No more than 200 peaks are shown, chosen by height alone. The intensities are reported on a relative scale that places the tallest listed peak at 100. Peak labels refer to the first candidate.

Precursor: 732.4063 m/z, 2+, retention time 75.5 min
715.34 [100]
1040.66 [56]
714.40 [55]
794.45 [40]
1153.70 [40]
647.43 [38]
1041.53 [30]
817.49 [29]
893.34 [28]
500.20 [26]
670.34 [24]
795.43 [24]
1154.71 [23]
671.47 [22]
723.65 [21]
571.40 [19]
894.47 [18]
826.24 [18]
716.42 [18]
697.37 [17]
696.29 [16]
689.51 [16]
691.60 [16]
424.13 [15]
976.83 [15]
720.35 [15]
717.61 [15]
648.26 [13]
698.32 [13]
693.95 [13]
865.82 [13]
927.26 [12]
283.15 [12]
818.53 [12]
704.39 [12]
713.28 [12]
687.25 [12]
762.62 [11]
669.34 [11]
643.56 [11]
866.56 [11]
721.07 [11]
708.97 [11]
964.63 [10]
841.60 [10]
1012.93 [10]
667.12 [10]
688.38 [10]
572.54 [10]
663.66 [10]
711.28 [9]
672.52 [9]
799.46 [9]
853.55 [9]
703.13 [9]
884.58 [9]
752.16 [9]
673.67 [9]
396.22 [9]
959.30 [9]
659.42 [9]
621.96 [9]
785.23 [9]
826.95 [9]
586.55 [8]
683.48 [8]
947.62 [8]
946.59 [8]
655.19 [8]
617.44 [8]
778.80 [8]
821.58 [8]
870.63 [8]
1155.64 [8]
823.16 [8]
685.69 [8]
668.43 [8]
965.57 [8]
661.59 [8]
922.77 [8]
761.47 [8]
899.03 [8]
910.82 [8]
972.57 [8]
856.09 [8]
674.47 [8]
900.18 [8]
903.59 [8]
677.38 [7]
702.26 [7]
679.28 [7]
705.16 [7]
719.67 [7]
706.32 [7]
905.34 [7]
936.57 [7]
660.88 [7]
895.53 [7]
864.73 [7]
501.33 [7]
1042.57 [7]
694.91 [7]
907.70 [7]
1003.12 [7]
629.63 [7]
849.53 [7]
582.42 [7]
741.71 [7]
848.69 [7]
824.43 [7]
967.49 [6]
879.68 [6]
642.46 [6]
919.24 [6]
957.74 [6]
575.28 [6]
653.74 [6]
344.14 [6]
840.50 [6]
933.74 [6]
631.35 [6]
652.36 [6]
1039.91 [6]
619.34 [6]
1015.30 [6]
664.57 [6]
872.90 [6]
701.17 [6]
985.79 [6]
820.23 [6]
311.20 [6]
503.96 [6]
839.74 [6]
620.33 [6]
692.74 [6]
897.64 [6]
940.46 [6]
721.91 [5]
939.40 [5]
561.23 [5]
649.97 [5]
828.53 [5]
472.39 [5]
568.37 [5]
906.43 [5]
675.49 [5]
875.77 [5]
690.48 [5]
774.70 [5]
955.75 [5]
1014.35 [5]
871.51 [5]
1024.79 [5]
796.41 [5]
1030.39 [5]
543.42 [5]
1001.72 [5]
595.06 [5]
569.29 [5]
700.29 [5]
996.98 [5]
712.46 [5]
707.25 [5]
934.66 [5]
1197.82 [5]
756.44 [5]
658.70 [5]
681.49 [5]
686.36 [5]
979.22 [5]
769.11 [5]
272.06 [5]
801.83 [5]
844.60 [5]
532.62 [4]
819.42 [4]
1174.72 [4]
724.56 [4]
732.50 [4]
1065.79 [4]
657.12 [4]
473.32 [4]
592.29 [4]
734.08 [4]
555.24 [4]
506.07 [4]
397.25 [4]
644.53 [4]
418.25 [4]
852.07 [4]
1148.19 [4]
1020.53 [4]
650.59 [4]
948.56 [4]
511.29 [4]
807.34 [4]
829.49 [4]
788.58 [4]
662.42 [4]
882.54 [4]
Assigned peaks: y4 (500.20); y5 (647.43); y6 (794.45); y7 (893.34); y8 (1040.66); y9 (1153.70); b4 (311.20); b5 (424.13); b6 (571.40); b7 (670.34); b8 (817.49); b9 (964.63); b11 (1174.72); b8-H2O (799.46); b9-H2O (946.59); a4 (283.15); a5 (396.22); p-H2O 2+ (723.65); y4 13C (501.33); b6 13C (572.54); y5 13C (648.26); y6 13C (795.43); b8 13C (818.53); y7 13C (894.47); b9 13C (965.57); y8 13C (1041.53); y9 13C (1154.71)
Assignment: GPGVIFVFFPIDR
Assignment confidence: 99%
Chemical formula: C73H106N16O16
Mass error: +0.5 ppm
Share of listed intensity explained: 28%
Backbone bonds with an ion: 7 of 12

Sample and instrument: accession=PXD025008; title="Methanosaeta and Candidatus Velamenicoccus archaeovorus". Conditions of this sample: run type: fraction series; organism: Methanosaeta and Candidatus Velamenicoccus archaeovorus (enrichment culture); material: cells; medium: methanogenic medium with limonene as carbon source; fraction: gel slice 01. Digestion was done with trypsin. The measurements used LTQ Orbitrap Velos as the mass spectrometer and CID for fragmentation. Fragment m/z values are accurate only to about 0.5.